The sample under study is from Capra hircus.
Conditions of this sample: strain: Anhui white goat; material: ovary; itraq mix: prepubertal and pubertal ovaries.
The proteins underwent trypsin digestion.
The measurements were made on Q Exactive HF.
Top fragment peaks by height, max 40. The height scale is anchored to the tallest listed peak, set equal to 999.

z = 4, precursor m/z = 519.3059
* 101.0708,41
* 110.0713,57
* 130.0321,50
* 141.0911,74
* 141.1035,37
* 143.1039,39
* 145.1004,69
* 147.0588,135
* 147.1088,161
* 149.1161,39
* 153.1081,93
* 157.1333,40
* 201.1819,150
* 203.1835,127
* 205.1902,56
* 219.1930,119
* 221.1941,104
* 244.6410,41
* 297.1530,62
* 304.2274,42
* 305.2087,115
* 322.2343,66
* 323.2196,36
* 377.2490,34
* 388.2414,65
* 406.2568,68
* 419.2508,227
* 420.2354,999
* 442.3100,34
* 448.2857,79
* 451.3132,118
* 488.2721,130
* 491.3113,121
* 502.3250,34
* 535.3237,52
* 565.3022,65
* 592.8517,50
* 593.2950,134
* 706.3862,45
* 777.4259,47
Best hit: (itraq8)-NC(pam)LALADDK(itraq8)K(itraq8)
Match confidence: 0.75
Marked peaks: 305.2087 whole tag, 419.2508 b1, 442.3100 y2++, 451.3132 y1, 491.3113 y3-NH3++, 565.3022 a2, 592.8517 y5++, 593.2950 b2